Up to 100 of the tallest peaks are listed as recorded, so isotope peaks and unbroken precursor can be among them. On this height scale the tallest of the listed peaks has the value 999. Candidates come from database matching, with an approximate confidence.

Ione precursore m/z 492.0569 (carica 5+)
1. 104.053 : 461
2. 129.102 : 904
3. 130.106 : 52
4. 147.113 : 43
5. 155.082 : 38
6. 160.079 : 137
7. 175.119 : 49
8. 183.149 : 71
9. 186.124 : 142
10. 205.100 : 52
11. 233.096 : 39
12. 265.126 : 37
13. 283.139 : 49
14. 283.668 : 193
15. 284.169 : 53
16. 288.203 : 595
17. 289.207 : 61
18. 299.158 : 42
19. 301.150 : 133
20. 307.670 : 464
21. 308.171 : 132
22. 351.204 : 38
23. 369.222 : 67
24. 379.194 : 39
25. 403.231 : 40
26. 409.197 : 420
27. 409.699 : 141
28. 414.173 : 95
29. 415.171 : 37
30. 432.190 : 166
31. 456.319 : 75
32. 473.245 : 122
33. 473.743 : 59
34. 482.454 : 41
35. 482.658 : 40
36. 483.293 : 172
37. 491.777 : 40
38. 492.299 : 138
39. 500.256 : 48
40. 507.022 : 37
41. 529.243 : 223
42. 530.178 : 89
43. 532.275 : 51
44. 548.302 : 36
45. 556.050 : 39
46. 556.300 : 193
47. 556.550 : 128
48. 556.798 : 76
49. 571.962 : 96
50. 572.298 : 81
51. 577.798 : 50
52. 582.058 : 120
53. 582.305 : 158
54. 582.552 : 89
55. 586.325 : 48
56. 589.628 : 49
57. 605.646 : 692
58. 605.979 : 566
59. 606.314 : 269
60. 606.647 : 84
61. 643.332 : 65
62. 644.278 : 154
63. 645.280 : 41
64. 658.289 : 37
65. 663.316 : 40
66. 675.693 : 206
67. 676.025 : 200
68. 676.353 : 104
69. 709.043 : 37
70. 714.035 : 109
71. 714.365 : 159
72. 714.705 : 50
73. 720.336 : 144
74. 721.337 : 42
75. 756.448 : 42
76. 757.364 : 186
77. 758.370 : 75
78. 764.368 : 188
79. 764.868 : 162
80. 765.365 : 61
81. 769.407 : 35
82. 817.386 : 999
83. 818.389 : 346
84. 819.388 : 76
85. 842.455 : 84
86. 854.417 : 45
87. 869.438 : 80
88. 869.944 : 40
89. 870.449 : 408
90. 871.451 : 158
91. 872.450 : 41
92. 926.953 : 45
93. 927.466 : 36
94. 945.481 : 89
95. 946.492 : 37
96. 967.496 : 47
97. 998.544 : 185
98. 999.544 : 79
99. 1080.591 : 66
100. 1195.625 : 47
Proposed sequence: MGKDPITCRPADLIKPGMEDLR [near certain]
Modifications: none | Theoretical neutral mass: 2455.2386 Da | Precursor error: +3.9 ppm | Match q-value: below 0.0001 | Source protein: Methylmalonyl-CoA carboxytransferase (Amuc_2034, B2UP73) | Protein positions: 392-413
Fragment ions:
| m/z | ion |
|---|---|
| 817.386 | y7 |
| 605.646 | y16(3+) |
| 288.203 | y2 |
| 605.979 | y16(3+) M+1 |
| 104.053 | immonium M |
| 409.197 | y7(2+) |
| 818.389 | y7 M+1 |
| 606.314 | y16(3+) M+2 |
| 529.243 | b5 |
| 675.693 | y18(3+) |
| 676.025 | y18(3+) M+1 |
| 432.190 | b4 |
| 714.365 | y19(3+) M+1 |
| 720.336 | y6 |
| 186.124 | internal GK |
| 409.699 | y7(2+) M+1 |
| 301.150 | internal GKD |
| 473.245 | y8(2+) |
| 714.035 | y19(3+) |
| 571.962 | y15(3+) |
| 945.481 | y8 |
| 606.647 | y16(3+) M+3 |
| 572.298 | y15(3+) M+1 |
| 819.388 | y7 M+2 |
| 289.207 | y2 M+1 |
| 473.743 | y8(2+) M+1 |
| 532.275 | y4 |
| 714.705 | y19(3+) M+2 |
| 175.119 | y1 |
| 586.325 | y10(2+) |
| 721.337 | y6 M+1 |
| 299.158 | b3-H2O |
| 403.231 | y3 |
| 663.316 | y5 |
| 155.082 | internal PG |
| 265.126 | b5(2+) |
| 946.492 | y8 M+1 |
| 927.466 | y8-H2O |

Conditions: Organism: Akkermansia muciniphila ATCC BAA-835. The study examines how the gut bacterium Akkermansia muciniphila MucT adapts at the proteome level to dietary proanthocyanidins, with attention to iron acquisition and xenosiderophore uptake. Cultures were grown in basal medium with cranberry PACs, grape skin PACs, urolithin A or a vehicle control, in triplicate, and harvested after 12 and 21 hours. Protein cleavage by trypsin. Spectra from Orbitrap Exploris 480, fragmentation method HCD.